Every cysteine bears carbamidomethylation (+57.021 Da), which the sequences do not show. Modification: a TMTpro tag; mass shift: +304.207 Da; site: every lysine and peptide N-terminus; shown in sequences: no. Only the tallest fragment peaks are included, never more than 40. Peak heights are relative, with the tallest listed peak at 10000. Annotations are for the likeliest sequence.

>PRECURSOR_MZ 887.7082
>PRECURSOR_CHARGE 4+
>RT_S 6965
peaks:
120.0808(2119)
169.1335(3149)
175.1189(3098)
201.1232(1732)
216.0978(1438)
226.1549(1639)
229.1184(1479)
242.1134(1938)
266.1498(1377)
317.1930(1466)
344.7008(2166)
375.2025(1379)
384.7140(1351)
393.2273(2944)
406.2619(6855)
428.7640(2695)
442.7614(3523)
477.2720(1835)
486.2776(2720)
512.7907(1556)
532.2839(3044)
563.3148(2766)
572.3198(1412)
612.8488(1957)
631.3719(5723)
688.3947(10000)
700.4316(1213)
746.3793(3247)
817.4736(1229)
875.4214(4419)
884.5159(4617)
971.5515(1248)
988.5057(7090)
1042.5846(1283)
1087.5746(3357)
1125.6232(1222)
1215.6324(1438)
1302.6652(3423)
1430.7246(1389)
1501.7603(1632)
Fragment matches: y1+ = 175.1189, y3+ = 317.1930, y5+ = 532.2839, y7+ = 746.3793, y8+ = 875.4214, y9+ = 988.5057, y10+ = 1087.5746, y11+ = 1215.6324, y12+ = 1302.6652, y13+ = 1430.7246, y14+ = 1501.7603, b1+ = 406.2619, b3+ = 631.3719, b4+ = 688.3947, b6+ = 884.5159, b7+ = 971.5515, b8+ = 1042.5846, b9-H2O+ = 1125.6232, internal TV = 201.1232, internal QS = 216.0978, internal VE = 229.1184, immonium F = 120.0808
Suggested sequence: TPQGPVSATVEVSSPTGFAQSQVLEDVSQAAR
Certainty: 99%
PTMs: only the fixed ones
Elemental formula: C146[13C]7H248N40[15N]2O54
Theoretical neutral mass: 3546.8127 Da
Error: -2.5 ppm
Intensity explained: 66%
Bond coverage: 17 of 31
Organism: Homo sapiens
Neutral mass: 3546.804 Da
Stretches of unproven order: P2-Q3, P5-V6, T9-F18, D26-V27, S28-Q29

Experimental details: The analysed material came from Homo sapiens. The protease here was trypsin. Peptides were fragmented with HCD and the spectra were recorded on Orbitrap Exploris 480.